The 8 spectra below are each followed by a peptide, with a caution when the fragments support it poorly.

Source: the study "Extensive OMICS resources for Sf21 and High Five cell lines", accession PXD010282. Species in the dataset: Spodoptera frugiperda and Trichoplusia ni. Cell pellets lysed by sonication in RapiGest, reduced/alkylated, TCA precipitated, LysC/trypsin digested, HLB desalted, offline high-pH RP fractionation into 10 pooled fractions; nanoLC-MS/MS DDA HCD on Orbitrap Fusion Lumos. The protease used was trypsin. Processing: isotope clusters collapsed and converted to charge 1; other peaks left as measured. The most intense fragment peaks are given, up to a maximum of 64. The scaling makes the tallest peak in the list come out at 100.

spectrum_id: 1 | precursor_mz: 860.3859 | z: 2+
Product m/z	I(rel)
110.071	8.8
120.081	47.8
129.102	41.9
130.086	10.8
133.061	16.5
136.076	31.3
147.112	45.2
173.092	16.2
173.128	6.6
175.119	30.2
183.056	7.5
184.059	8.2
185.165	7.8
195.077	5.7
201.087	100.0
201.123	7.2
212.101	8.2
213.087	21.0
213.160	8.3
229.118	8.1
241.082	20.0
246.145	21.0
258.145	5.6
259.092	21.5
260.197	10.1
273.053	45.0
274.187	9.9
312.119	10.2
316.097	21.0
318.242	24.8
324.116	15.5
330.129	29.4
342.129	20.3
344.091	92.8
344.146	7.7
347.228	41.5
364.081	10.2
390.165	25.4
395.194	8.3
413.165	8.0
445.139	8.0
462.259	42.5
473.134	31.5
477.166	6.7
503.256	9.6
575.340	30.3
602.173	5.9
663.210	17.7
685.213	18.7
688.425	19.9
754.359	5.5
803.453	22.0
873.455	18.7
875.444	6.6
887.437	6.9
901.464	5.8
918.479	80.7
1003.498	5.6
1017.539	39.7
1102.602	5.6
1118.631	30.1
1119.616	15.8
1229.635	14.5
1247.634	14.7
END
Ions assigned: 147.112: y1 +K; 260.197: y2 +L; 347.228: y3 +S; 462.259: y4 +D; 575.340: y5 +L; 688.425: y6 +I; 803.453: y7 +D; 918.479: y8 +D; 1017.539: y9 +V; 1247.634: y11 +ET; 273.053: b2 +C[Pyro-carbamidomethyl]E; 344.091: b3 +A; 473.134: b4 +E; 602.173: b5 +E; 129.102: y1-H2O; 130.086: y1-NH3; 901.464: y8-NH3; 1229.635: y11-H2O; 685.213: b6-H2O; 316.097: a3; 445.139: a4; 173.092: int. EA-CO; 173.128: int. TV-CO; 201.087: int. EA; 201.123: int. TV; 229.118: int. DI; 241.082: int. EE-H2O; 259.092: int. EE; 312.119: int. EAE-H2O; 330.129: int. EAE; 344.146: int. DDI
Candidates:
* C[Pyro-carbamidomethyl]EAEETVDDILDSLK, probability 0.75
Precursor neutral mass: 1718.757 Da

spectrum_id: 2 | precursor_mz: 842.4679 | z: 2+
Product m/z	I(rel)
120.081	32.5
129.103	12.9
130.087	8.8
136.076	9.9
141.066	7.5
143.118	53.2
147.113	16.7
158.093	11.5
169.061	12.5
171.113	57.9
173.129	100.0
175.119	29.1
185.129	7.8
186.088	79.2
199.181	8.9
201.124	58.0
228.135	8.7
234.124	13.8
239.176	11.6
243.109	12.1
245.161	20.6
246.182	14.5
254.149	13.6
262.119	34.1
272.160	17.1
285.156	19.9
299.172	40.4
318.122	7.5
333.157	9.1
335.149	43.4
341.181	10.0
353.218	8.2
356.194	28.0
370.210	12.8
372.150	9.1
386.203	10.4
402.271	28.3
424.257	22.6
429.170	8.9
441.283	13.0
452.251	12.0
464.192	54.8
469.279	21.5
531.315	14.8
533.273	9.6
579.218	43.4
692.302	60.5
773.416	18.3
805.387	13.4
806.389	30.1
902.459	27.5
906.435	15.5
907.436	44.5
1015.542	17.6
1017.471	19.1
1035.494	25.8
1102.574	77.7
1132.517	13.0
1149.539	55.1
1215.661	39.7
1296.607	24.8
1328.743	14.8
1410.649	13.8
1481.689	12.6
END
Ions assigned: 147.113: y1 +K; 246.182: y2 +V; 402.271: y4 +GV; 531.315: y5 +E; 773.416: y7 +NQ; 902.459: y8 +E; 1015.542: y9 +I; 1102.574: y10 +S; 1215.661: y11 +I; 1328.743: y12 +L; 171.113: b2 +AV; 228.135: b3 +G; 356.194: b4 +Q; 469.279: b5 +L; 129.103: y1-H2O; 130.087: y1-NH3; 452.251: b5-NH3; 143.118: a2; 441.283: a5; 285.156: int. VGQ; 299.172: int. GQL; 372.150: int. ENQ; 429.170: int. NQEG
Candidates:
* AVGQLISIENQEGVVK, probability 0.99
Molecular formula: C73H126N20O25
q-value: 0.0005
Precursor neutral mass: 1682.921 Da

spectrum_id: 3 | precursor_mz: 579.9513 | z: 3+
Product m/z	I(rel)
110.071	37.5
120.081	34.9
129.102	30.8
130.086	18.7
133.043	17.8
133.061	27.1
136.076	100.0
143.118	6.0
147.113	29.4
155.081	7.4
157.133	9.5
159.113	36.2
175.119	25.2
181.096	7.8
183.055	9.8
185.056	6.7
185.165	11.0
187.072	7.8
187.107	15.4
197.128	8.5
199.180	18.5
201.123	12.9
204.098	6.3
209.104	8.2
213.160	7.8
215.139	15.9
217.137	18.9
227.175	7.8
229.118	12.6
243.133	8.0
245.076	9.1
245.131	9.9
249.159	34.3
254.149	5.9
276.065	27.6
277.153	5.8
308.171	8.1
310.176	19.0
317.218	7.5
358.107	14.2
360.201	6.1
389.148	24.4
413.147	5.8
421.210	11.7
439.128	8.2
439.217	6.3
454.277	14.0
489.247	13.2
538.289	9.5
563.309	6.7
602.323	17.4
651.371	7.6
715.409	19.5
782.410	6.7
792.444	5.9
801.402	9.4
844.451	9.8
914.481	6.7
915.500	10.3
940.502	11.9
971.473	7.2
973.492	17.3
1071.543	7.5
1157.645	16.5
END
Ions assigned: 147.113: y1 +K; 317.218: y3 +AV; 159.113: y3++; 454.277: y4 +H; 940.502: y8; 1071.543: y9 +M; 277.153: b2 +LY; 129.102: y1-H2O; 130.086: y1-NH3; 249.159: a2; 308.171: int. VHA; 389.148: int. C[Carbamidomethyl]DL; 439.128: int. YC[Carbamidomethyl]D; 110.071: imm. H; 133.043: imm. C(cam); 136.076: imm. Y
Candidates:
* LYC[Carbamidomethyl]DLMMQQVHAVK isolated at M+2, probability 0.85
Molecular formula: C75H122N20O21S3
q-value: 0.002
Precursor neutral mass: 1736.832 Da (M+2 peak)

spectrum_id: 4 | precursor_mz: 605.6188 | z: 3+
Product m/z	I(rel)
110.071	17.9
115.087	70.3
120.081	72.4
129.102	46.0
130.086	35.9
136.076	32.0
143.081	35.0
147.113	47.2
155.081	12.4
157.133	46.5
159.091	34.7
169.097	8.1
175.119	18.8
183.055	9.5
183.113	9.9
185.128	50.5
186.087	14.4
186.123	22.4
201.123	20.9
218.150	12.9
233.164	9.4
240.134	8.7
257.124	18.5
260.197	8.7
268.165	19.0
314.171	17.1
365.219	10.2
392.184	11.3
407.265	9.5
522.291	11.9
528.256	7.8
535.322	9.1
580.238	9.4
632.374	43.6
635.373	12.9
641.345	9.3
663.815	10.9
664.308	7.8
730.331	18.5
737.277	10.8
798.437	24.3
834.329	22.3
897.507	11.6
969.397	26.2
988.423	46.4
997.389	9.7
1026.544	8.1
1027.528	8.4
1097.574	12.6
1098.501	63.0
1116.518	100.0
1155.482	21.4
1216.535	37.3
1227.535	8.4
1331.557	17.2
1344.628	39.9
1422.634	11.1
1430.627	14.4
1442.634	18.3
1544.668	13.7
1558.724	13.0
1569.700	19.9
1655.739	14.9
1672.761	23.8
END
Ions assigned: 147.113: y1 +K; 218.150: y2 +A; 365.219: y3 +F; 183.113: y3++; 535.322: y5 +GL; 268.165: y5++; 632.374: y6 +P; 1344.628: y11; 730.331: y12++ +D; 1558.724: y13 +V; 1672.761: y14 +N; 143.081: b2 +AA; 257.124: b3 +N; 737.277: b7; 834.329: b8 +P; 997.389: b9 +Y; 129.102: y1-H2O; 130.086: y1-NH3; 201.123: y2-NH3; 663.815: y11-H2O++; 664.308: y11-NH3++; 1442.634: y12-NH3; 1655.739: y14-NH3; 115.087: a2; 969.397: a9; 155.081: int. PG; 186.087: int. AN; 314.171: int. VDV; 120.081: imm. F; 136.076: imm. Y; 159.091: imm. W
Candidates:
* AANVDVEPYWPGLFAK, carrying a calcium ion in place of two protons (+37.947 Da) at an undetermined site, probability 0.90
Precursor neutral mass: 1813.835 Da

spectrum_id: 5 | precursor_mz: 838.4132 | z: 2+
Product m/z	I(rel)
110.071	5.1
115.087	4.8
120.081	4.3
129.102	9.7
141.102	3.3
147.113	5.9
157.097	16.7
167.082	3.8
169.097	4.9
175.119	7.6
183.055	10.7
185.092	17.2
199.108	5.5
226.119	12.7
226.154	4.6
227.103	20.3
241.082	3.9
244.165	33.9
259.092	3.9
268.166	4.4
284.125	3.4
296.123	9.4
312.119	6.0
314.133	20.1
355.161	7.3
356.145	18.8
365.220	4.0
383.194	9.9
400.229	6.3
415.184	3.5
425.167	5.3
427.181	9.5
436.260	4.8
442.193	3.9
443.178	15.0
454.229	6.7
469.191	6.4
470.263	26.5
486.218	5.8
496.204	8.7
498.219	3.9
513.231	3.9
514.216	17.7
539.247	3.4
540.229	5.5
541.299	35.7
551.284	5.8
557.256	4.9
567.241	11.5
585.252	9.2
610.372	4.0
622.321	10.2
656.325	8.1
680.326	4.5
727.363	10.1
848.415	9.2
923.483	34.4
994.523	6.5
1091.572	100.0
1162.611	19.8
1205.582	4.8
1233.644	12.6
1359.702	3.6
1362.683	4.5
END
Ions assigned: 147.113: y1 +K; 244.165: y2 +P; 470.263: y4 +PE; 541.299: y5 +A; 656.325: y6 +D; 727.363: y7 +A; 923.483: y9 +PV; 994.523: y10 +A; 1091.572: y11 +P; 1162.611: y12 +A; 1233.644: y13 +A; 1362.683: y14 +E; 185.092: b2 +SP; 314.133: b3 +Q[Deamidated]; 443.178: b4 +E; 514.216: b5 +A; 585.252: b6 +A; 129.102: y1-H2O; 226.154: y2-H2O; 167.082: b2-H2O; 296.123: b3-H2O; 425.167: b4-H2O; 496.204: b5-H2O; 567.241: b6-H2O; 157.097: a2; 415.184: a4; 486.218: a5; 557.256: a6; 141.102: int. AP-CO; 169.097: int. AP; 199.108: int. PQ[Deamidated]-CO; 227.103: int. PQ[Deamidated]; 241.082: int. Q[Deamidated]E-H2O; 259.092: int. Q[Deamidated]E; 268.166: int. APV; 284.125: int. DAP; 355.161: int. ADAP; 356.145: int. PQ[Deamidated]E; 365.220: int. PAPV; 383.194: int. PVAD; 427.181: int. PQ[Deamidated]EA; 454.229: int. PVADA; 498.219: int. PQ[Deamidated]EAA; 551.284: int. PAPVAD
Candidates:
* SPQ[Deamidated]EAAPAPVADAPEPK, probability 0.99
Molecular formula: C73H114N18O27
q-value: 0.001
Precursor neutral mass: 1674.812 Da

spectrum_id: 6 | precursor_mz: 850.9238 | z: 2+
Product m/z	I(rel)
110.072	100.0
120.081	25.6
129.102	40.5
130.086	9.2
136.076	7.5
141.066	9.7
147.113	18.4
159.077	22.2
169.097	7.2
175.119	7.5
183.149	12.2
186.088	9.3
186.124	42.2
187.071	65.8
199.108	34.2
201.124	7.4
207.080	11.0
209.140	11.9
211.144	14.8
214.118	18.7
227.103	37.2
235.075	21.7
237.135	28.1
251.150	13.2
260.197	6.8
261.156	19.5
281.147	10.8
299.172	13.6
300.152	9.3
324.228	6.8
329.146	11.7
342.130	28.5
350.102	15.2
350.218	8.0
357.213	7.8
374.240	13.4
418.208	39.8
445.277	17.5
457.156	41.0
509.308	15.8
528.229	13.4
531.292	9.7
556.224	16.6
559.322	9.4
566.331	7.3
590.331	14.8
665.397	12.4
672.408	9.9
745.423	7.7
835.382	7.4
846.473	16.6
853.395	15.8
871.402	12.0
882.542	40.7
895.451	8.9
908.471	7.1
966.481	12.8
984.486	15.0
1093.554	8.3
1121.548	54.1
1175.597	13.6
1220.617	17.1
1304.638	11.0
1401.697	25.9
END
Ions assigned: 281.147: y2 +VY; 418.208: y3 +H; 531.292: y4 +L; 745.423: y6 +TL; 846.473: y7 +T; 1175.597: y10 +DDV; 1304.638: y11 +E; 1401.697: y12 +P; 187.071: b2 +GE; 300.152: b3 +L; 159.077: a2; 342.130: int. PED; 350.218: int. LHV; 457.156: int. PEDD; 556.224: int. PEDDV; 110.072: imm. H; 136.076: imm. Y
Candidates:
* GELPEDDVTTLLHVY, probability 0.99
Molecular formula: C76H117N17O27
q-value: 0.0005
Precursor neutral mass: 1699.833 Da

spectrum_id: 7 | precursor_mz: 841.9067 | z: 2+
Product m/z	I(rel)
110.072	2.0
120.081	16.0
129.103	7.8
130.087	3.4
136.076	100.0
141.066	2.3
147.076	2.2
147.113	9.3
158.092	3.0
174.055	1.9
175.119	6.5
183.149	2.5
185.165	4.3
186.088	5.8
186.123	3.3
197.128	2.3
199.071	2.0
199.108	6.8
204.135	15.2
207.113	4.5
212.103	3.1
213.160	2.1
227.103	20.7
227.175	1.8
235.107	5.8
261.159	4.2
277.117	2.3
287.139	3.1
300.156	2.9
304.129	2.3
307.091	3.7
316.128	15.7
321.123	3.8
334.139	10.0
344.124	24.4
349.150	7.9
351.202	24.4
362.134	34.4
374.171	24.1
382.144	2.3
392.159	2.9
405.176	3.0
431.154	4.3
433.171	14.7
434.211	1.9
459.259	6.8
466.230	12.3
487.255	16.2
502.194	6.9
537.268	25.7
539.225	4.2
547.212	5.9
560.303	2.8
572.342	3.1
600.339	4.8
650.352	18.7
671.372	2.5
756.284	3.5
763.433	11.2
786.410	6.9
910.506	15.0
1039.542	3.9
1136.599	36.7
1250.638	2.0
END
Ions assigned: 147.113: y1 +K; 204.135: y2 +G; 351.202: y3 +F; 466.230: y4 +D; 537.268: y5 +A; 650.352: y6 +I; 763.433: y7 +L; 910.506: y8 +F; 1039.542: y9 +E; 1136.599: y10 +P; 1250.638: y11 +N; 199.071: b2 +E[Dehydrated]S; 362.134: b3 +Y; 433.171: b4 +A; 547.212: b5 +N; 129.103: y1-H2O; 130.087: y1-NH3; 186.123: y2-H2O; 344.124: b3-H2O; 756.284: b7-NH3; 334.139: a3; 405.176: a4; 158.092: int. AN-CO; 186.088: int. AN; 199.108: int. PE-CO; 207.113: int. YA-CO; 212.103: int. NP; 227.103: int. PE; 227.175: int. LI; 235.107: int. YA; 261.159: int. FL; 277.117: int. EF; 300.156: int. IAD; 349.150: int. YAN; 374.171: int. PEF; 487.255: int. PEFL; 600.339: int. PEFLI; 671.372: int. PEFLIA; 120.081: imm. F; 136.076: imm. Y
Candidates:
* E[Dehydrated]SYANPEFLIADFGK, probability 0.60
* ES[Dehydrated]YANPEFLIADFGK, probability 0.30
The fragments leave the site open.
Precursor neutral mass: 1681.799 Da

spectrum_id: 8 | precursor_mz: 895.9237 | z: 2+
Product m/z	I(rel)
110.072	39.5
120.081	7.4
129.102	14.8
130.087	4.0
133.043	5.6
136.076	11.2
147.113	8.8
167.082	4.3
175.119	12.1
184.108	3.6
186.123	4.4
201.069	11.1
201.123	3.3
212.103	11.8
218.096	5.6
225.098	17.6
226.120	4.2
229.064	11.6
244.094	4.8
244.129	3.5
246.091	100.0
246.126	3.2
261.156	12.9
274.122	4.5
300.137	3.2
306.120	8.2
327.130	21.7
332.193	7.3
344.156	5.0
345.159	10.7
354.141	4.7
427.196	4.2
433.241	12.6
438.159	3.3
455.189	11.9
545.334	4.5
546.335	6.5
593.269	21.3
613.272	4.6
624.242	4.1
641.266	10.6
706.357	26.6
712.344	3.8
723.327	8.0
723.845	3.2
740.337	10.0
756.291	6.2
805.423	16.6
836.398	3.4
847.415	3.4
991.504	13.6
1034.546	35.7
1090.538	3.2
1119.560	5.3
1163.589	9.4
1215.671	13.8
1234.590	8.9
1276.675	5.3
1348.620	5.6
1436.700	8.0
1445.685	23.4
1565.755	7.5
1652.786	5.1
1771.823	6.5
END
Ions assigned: 147.113: y1 +K; 261.156: y2 +N; 332.193: y3 +A; 433.241: y4 +T; 593.269: y5 +C[Carbamidomethyl]; 706.357: y6 +L; 805.423: y7 +V; 991.504: y8 +W; 1119.560: y9 +Q; 1234.590: y10 +D; 1348.620: y11 +N; 1445.685: y12 +P; 246.091: b2 +MN; 345.159: b3 +V; 129.102: y1-H2O; 130.087: y1-NH3; 244.129: y2-NH3; 229.064: b2-NH3; 218.096: a2; 184.108: int. PN-CO; 212.103: int. PN; 244.094: int. DQ; 246.126: int. LC[Carbamidomethyl]-CO; 274.122: int. LC[Carbamidomethyl]; 327.130: int. PND; 455.189: int. PNDQ; 641.266: int. PNDQW; 740.337: int. PNDQWV; 133.043: imm. C(cam)
Candidates:
* MNVPNDQWVLC[Carbamidomethyl]TANK isolated at M+1, probability 0.99
Molecular formula: C76H120N22O24S2
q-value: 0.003
Precursor neutral mass: 1789.833 Da (M+1 peak)